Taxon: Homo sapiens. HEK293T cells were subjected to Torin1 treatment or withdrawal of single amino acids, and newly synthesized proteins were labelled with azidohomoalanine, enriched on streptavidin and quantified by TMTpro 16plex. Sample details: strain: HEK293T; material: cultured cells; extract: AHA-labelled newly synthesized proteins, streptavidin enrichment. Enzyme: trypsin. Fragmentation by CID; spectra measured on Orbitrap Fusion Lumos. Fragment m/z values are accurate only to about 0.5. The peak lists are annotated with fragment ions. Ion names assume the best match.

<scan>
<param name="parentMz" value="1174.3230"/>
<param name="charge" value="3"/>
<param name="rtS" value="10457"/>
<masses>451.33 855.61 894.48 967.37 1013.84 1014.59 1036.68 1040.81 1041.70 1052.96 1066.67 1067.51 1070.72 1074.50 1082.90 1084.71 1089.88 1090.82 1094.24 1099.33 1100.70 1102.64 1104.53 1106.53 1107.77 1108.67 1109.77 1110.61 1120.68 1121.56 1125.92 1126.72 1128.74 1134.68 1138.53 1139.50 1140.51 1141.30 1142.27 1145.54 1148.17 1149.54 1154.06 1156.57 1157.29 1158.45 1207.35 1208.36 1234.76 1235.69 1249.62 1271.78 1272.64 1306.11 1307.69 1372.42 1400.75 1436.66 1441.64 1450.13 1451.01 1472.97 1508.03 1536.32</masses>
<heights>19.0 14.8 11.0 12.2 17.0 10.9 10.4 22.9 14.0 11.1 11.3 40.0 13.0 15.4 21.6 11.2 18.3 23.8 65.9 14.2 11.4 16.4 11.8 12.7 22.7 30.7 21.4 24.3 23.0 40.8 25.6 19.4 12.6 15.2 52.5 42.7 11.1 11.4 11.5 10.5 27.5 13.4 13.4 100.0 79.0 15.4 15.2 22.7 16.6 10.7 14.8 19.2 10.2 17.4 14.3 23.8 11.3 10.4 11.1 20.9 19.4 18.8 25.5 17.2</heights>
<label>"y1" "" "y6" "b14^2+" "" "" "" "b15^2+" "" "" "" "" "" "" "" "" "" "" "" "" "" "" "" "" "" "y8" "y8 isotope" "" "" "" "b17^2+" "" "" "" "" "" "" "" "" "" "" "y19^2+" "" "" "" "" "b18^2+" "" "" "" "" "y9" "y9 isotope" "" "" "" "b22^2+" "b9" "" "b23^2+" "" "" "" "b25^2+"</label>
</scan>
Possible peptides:
- [TMTpro]-HVPDWVWIVVGILNFVAYTLDGVDGK[TMTpro] - probable, 90%
PTMs: a TMTpro tag on the N-terminus and a TMTpro tag on K26; Molecular formula: C156[13C]14H256N34[15N]4O42; Theoretical neutral mass: 3519.9415 Da; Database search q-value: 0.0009; Protein match: Ethanolaminephosphotransferase 1 (SELENOI, Q9C0D9); Location: 84-109; Residues the ladder does not order: H1-W7, I8-V9, V10-N14, V16-A17, T19-L20, D21-G22, D24-G25